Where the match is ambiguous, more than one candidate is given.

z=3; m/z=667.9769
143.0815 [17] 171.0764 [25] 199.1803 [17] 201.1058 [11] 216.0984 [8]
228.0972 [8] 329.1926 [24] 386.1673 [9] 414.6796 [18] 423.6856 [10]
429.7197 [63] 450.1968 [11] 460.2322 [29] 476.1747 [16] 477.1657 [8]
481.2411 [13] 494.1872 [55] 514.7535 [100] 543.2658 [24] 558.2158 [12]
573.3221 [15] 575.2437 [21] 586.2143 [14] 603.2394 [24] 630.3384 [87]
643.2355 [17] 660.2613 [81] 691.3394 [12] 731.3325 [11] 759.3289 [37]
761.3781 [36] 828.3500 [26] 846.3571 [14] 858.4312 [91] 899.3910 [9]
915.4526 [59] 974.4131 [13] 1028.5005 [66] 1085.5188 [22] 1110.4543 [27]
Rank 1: SQTEDVWAGLEGISFSEF, probability 0.60
Measured neutral mass: 2000.909 Da
Ion assignments:
216.0984	b2
828.3500	b7-H2O
846.3571	b7
899.3910	b8-H2O
974.4131	b9
1028.5005	y9
1085.5188	y10

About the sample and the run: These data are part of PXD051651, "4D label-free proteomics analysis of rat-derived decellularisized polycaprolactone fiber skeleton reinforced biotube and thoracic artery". Biological source: Rattus norvegicus. Experimental condition: material: decellularized polycaprolactone fiber reinforced biotube. Protease for the digest: trypsin. Instrument and fragmentation method: Orbitrap Fusion, HCD.